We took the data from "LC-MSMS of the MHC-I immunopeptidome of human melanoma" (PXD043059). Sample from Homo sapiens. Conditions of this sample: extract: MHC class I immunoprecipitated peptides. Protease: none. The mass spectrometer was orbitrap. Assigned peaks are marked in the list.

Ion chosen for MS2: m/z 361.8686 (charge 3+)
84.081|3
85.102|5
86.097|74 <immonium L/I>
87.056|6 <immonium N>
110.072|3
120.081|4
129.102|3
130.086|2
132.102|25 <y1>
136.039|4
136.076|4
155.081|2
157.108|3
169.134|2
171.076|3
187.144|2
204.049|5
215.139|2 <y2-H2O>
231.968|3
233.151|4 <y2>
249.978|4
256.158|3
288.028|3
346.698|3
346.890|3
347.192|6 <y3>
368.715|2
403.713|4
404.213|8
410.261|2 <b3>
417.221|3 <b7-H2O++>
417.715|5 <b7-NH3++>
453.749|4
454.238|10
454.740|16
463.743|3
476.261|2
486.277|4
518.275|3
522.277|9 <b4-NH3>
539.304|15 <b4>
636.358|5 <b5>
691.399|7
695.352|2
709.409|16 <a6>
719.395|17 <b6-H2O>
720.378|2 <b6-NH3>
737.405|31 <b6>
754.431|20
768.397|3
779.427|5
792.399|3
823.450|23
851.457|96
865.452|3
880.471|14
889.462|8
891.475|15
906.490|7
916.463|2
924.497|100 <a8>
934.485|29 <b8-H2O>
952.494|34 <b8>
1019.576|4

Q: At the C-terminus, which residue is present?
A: Residue: leucine or isoleucine (L/I).

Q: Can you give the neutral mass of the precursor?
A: Result 1082.584 Da; calc: (m/z − 1.00728) × 3.

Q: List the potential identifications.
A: RPREPTNTI (high)